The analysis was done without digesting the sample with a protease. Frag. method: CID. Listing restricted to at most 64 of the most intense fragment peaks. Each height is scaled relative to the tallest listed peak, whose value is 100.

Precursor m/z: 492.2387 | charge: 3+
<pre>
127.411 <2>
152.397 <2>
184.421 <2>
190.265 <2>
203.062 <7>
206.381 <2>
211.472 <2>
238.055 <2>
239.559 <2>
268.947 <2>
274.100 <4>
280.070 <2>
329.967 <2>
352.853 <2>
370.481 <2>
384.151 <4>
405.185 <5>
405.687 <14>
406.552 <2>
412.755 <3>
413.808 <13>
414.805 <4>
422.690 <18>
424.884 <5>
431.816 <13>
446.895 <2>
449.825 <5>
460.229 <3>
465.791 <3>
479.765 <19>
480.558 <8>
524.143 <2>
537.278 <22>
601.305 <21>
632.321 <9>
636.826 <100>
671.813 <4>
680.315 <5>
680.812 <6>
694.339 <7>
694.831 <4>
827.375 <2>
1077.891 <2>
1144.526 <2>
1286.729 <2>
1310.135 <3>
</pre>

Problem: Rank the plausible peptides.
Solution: SDAQDGPRVRYNP
Conf.: very high

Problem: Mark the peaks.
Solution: {"636.83": "y11^2+", "537.28": "y9^2+", "601.31": "y10^2+", "479.77": "y8^2+", "694.34": "y12^2+", "680.81": "b12^2+ iso1", "680.32": "b12^2+", "405.19": "b8-H2O^2+", "424.88": "y11^3+", "671.81": "b12-NH3^2+", "274.10": "b3", "384.15": "b4-H2O", "827.38": "b8"}